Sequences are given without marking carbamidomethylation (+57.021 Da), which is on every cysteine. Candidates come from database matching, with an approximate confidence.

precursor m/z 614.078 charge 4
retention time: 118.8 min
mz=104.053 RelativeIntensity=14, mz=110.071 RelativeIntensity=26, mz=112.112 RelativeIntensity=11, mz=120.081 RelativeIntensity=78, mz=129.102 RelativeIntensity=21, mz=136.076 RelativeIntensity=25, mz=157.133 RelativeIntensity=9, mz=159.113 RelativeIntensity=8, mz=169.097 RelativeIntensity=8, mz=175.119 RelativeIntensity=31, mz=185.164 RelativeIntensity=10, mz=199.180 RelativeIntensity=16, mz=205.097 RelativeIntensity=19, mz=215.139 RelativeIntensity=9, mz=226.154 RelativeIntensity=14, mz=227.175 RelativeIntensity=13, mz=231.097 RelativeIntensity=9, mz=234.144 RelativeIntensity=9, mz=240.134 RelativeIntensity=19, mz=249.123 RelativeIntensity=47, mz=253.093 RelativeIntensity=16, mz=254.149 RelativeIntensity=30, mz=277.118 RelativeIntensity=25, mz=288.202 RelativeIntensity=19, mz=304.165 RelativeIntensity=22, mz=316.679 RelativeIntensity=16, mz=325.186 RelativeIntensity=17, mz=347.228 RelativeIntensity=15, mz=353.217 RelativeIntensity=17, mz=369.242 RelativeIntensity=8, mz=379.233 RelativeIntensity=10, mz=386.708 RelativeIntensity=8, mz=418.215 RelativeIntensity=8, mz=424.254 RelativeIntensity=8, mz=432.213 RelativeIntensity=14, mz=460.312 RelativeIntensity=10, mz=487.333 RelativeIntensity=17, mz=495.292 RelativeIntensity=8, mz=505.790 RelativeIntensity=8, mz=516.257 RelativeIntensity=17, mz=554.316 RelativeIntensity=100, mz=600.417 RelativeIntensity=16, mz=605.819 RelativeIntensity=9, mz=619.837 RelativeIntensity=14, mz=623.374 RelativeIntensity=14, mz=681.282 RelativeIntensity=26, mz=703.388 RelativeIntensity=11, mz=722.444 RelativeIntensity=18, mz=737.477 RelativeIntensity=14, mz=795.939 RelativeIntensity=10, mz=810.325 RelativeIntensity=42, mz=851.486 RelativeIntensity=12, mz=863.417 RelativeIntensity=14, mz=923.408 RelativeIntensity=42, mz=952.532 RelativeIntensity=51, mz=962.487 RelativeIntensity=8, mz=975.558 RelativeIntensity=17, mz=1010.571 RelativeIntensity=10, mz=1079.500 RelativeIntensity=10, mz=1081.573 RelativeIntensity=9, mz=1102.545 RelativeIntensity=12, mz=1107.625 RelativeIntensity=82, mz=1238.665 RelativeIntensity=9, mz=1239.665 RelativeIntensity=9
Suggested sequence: [Delta:H(2)C(2)]-INAVAHACPAALMPGSEHLALKR
Estimated confidence: 80%
Also possible: none of these, probability 20%
Measured neutral mass: 2452.283 Da
Peak labels: 104.053 (imm(M)), 110.071 (imm(H)), 112.112 (a1), 169.097 (int. PA), 175.119 (y1), 226.154 (a2), 240.134 (int. PAA), 254.149 (b2), 316.679 (b6²⁺), 325.186 (b3), 353.217 (int. PAAL), 369.242 (y6²⁺), 424.254 (b4), 432.213 (b8²⁺), 487.333 (y4), 495.292 (b5), 505.790 (y9²⁺), 516.257 (b10²⁺), 554.316 (y10²⁺), 600.417 (y5), 619.837 (y11²⁺), 703.388 (b7), 737.477 (y6), 795.939 (y15²⁺), 863.417 (b8), 1010.571 (y9), 1102.545 (b11), 1107.625 (y10), 1238.665 (y11), 1239.665 (y11+i)

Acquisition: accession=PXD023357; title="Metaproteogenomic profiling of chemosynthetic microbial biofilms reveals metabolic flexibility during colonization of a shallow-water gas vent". Recorded for this sample: organism: microbial mat metagenome (Epsilon- and Gammaproteobacteria); material: filamentous microbial biofilm; setting: shallow-water marine gas vent, about 3 m depth; extract: total protein, Laemmli buffer and urea, in-gel trypsin digest; method: label-free nanoLC-MS/MS, C18, Q Exactive HF, data-dependent acquisition. Cleaved with trypsin.